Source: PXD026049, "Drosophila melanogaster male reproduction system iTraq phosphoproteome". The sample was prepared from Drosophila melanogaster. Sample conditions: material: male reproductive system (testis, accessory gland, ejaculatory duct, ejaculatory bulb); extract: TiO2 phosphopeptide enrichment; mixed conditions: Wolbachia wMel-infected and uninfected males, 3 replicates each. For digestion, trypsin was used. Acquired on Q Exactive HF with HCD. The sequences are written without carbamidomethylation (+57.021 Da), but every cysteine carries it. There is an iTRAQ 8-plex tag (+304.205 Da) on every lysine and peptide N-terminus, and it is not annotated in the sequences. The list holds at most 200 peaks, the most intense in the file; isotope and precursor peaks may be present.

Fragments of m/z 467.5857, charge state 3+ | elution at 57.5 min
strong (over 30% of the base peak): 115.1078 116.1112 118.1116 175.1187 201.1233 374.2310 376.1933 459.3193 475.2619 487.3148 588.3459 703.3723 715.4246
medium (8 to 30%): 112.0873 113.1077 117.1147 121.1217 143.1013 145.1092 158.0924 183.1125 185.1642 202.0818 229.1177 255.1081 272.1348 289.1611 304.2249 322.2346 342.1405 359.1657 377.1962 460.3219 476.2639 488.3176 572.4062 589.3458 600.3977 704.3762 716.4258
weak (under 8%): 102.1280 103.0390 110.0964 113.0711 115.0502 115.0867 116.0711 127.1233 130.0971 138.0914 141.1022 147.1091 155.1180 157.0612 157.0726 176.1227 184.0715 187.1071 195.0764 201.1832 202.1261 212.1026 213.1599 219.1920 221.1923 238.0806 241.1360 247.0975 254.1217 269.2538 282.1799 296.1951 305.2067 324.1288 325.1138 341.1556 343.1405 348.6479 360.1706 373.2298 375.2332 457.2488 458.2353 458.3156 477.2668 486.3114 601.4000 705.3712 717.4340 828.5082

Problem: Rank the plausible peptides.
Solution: S(ph)LLDLVSNR
Reliability: almost certain

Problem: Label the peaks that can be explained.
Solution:
ion	m/z
y1	175.1187
y2	289.1611
y3	376.1933
y4	475.2619
y5	588.3459
y6	703.3723
y1-NH3	158.0924
y2-NH3	272.1348
y3-NH3	359.1657
y4-H2O	457.2488
y4-NH3	458.2353
b2-H3PO4	487.3148
b3-H3PO4	600.3977
b4-H3PO4	715.4246
b5-H3PO4	828.5082
int(SN-H2O)	184.0715
int(LV-CO)	185.1642
int(VS)	187.1071
int(LD-CO)	201.1233
int(SN)	202.0818
int(LV)	213.1599
int(LD)	229.1177
R-NH3 immonium	112.0873
reporter	113.1077
reporter	115.1078
reporter	116.1112
reporter	117.1147
reporter	118.1116
reporter	121.1217
y1 M+1	176.1227
int(LD-CO) M+1	202.1261
y3-NH3 M+1	360.1706
y3 M+1	377.1962
y4 M+1	476.2639
y4 M+2	477.2668
b2-H3PO4 M+1	488.3176
y5 M+1	589.3458
b3-H3PO4 M+1	601.4000
y6 M+1	704.3762
b4-H3PO4 M+1	716.4258
b4-H3PO4 M+2	717.4340

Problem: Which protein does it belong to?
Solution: HDC01001 (Sfp26Ad, Q6IHT7), residues 73 to 81; it is shared, with other genes numbering 1.

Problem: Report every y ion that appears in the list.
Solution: y1, y2, y3, y4, y5 and y6.

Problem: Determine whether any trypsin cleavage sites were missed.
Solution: Missed sites: 0.

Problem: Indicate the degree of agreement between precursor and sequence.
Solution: The m/z calculates to 467.5866, so the error is -1.9 ppm.